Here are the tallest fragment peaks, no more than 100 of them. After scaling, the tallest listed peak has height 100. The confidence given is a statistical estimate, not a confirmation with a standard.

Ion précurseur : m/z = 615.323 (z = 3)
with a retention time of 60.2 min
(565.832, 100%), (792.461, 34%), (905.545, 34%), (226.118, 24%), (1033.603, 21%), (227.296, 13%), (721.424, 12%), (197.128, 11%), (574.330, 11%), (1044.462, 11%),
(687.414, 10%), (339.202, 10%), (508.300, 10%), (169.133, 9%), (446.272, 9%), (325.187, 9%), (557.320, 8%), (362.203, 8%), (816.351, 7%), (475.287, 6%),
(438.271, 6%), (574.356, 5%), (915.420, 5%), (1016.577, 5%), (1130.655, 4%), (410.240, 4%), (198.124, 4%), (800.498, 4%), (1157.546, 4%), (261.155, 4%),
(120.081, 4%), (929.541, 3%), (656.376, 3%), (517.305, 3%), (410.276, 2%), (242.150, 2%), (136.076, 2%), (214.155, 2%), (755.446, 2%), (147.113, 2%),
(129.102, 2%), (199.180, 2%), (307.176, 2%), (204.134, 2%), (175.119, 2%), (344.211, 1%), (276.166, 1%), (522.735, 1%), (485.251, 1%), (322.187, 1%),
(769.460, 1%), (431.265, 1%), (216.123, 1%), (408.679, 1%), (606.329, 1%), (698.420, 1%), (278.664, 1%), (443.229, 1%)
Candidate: ALHYSDEVEIIQGLTR, firm, 99%
Mods: none
Formula: C81H130N22O27
Theoretical neutral mass: 1842.9476 Da
Matched intensity: 17%
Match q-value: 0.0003
Species: Homo sapiens
Precursor neutral mass: 1842.947 Da
Termini: one end was not made by the enzyme
Stretches of unproven order: A1-H3, S5-E7, G13-L14
Fragment ions: 175.119 is y(1) | 276.166 is y(2) | 446.272 is y(4) | 574.330 is y(5) | 687.414 is y(6) | 344.211 is y(6)++ | 800.498 is y(7) | 929.541 is y(8) | 322.187 is b(3) | 485.251 is b(4) | 816.351 is b(7) | 408.679 is b(7)++ | 915.420 is b(8) | 1044.462 is b(9) | 522.735 is b(9)++ | 1157.546 is b(10) | 278.664 is y(5)-H2O++ | 136.076 is imm Y

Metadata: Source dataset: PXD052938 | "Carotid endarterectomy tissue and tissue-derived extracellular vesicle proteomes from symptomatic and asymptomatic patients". The specimen is from Homo sapiens. The digestion used trypsin. MS2 spectra: HCD, acquired on Orbitrap Exploris 480.